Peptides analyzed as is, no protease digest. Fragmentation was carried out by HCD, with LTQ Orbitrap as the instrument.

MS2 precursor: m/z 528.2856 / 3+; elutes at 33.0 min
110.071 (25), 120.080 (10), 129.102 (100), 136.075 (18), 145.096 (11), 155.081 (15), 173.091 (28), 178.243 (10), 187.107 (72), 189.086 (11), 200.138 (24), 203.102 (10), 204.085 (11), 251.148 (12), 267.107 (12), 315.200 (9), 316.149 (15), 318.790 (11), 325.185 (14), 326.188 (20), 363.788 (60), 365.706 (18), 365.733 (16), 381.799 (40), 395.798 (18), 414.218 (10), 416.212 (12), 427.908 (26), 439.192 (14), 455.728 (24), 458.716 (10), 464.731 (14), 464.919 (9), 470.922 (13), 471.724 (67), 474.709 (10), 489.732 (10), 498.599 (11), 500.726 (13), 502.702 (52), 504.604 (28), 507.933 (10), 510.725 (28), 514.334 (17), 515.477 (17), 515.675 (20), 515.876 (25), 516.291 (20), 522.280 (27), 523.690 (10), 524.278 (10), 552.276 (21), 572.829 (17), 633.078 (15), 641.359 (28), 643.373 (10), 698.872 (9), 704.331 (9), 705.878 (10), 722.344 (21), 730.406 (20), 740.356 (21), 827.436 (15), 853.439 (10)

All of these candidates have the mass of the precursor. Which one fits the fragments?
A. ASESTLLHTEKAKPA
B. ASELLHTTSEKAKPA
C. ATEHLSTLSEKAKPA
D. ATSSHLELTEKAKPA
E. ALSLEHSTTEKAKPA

C, ATEHLSTLSEKAKPA. Matched b and y fragment ions: 5 for A, 8 for B, 16 for C, 7 for D and 5 for E.

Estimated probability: 99%
Annotated peaks:
* 110.071 = Imm-H
* 145.096 = a2
* 155.081 = b2-H2O
* 173.091 = b2
* 187.107 = y2
* 315.200 = y3
* 365.706 = y7(2+)
* 416.212 = internal SEKA
* 427.908 = y12(3+)
* 439.192 = b4
* 470.922 = y13(3+)
* 504.604 = y14(3+)
* 514.334 = y5
* 516.291 = y10(2+)
* 522.280 = p-H2O(3+)
* 524.278 = a5
* 552.276 = b5
* 572.829 = y11(2+)
* 641.359 = y12(2+)
* 643.373 = y6
* 698.872 = b13(2+)
* 705.878 = y13(2+)
* 722.344 = b7-H2O
* 730.406 = y7
* 740.356 = b7
* 853.439 = b8